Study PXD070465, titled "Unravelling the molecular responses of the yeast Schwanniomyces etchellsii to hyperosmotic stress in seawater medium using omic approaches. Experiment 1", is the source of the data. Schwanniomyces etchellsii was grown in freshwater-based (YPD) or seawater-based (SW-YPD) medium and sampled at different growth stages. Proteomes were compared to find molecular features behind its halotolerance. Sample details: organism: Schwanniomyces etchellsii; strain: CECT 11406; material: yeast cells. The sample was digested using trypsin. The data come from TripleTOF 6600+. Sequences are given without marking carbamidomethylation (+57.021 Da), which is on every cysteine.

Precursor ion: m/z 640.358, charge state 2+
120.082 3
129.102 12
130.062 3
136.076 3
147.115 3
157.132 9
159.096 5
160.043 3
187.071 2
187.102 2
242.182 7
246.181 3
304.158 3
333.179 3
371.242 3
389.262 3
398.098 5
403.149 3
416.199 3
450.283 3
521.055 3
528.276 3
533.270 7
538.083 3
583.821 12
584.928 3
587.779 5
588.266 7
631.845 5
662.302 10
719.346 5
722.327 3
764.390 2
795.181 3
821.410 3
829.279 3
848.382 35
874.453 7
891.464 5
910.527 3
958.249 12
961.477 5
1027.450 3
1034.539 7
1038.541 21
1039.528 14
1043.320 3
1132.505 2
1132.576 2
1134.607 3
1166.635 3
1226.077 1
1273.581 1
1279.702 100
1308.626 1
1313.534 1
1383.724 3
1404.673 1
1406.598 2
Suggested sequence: LKFQETGMVVK [0.99]
Mods: none
Annotation: y(9) (1038.541) | y(10)²⁺ (583.821) | b(2) (242.182) | y(8)-NH3 (874.453) | b(9) (1034.539) | parent-NH3²⁺ (631.845) | y(8) (891.464) | Imm-F (120.082) | y(1) (147.115) | y(2) (246.181) | b(3)-H2O (371.242) | b(3) (389.262) | y(10) (1166.635)